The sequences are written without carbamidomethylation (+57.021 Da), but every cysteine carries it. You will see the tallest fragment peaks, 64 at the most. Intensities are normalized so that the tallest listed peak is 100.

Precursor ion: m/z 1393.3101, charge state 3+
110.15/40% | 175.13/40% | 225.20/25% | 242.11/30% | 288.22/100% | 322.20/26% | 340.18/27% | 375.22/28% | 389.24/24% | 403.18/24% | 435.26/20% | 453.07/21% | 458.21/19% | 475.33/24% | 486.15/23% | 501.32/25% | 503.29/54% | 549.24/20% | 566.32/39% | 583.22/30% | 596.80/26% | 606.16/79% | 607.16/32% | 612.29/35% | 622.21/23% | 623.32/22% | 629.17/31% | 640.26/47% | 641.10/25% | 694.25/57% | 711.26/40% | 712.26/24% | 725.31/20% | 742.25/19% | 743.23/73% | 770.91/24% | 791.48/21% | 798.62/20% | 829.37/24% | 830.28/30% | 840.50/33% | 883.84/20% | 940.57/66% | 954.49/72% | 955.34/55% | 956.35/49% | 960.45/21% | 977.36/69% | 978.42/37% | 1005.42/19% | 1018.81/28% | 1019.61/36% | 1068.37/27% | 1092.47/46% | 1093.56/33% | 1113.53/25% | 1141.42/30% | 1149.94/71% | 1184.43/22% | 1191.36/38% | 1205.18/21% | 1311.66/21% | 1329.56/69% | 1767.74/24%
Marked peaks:
y(3): 435.26
y(4): 549.24
y(5): 606.16
y(6): 743.23
y(7): 830.28
y(8): 977.36
y(10): 1191.36
y(13)^2: 770.91
y(15)^2: 883.84
y(16)^2: 940.57
y(22)^2: 1311.66
y(29)^3: 1113.53
b(3): 340.18
b(4): 503.29
b(5): 640.26
b(6): 711.26
b(9): 1068.37
b(15)^2: 829.37
b(17)^2: 954.49
b(18)^2: 1018.81
b(20)^2: 1149.94
y(6)-H2O: 725.31
b(3)-H2O: 322.20
b(4)-NH3: 486.15
b(5)-H2O: 622.21
b(6)-NH3: 694.25
a(5): 612.29
y(9) or b(19)^2: 1092.47
imm H: 110.15
y(5)+i: 607.16
b(5)+i: 641.10
b(6)+i: 712.26
y(8)+i: 978.42
Shortlist:
  KPNYHAEDIAAACDTLHEFDLPEHLVVDFSHGNCQK (99%)
Molecular formula: C182H269N51O59S2; Precursor error: +0.6 ppm; Explained intensity: 56%; Bond coverage: 20 of 35; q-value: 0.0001

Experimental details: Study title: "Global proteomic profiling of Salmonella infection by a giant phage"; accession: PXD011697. Organism of origin: Salmonella phage SPN3US. Experimental condition: material: cells; medium: M9CA medium with glucose. Proteins were subjected to digestion with trypsin. Analysis was carried out on Orbitrap Fusion Lumos. Expect fragment mass errors of up to 0.5 m/z.